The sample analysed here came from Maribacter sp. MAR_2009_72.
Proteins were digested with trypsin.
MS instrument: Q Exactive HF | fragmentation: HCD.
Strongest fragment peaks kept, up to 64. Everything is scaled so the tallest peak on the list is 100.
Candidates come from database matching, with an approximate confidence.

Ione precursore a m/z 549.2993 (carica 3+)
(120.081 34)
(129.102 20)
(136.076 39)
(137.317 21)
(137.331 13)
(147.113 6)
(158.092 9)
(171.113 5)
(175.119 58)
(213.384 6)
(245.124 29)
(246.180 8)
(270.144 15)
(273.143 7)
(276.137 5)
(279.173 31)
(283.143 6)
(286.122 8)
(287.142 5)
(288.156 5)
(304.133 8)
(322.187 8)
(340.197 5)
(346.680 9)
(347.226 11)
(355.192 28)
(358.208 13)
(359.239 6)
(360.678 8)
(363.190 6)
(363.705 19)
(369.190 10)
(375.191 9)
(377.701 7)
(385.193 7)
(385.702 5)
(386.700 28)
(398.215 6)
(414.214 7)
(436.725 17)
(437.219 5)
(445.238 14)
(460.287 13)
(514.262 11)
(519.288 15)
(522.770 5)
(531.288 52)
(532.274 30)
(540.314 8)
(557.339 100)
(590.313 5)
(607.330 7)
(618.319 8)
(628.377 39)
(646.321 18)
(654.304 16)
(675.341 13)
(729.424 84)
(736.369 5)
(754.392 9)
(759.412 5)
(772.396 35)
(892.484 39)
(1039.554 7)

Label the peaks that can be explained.
y1 175.119, y3 359.239, y4 460.287, y5 557.339, y5(2+) 279.173, y6 628.377, y7 729.424, y8 892.484, y9 1039.554, b5 607.330, b6 754.392, b6(2+) 377.701, y1-NH3 158.092, y5-NH3 540.314, b6-NH3(2+) 369.190, internal TAP 270.144, F immonium 120.081, Y immonium 136.076

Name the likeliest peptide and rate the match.
HKVNQFYTAPTAIR, 0.99
Likely also present: M[Oxidation]KAELGINPGSEQVR [z=3] - b2 276.137, y4 531.288, y5 618.319, b6 646.321, y6 675.341, y7 772.396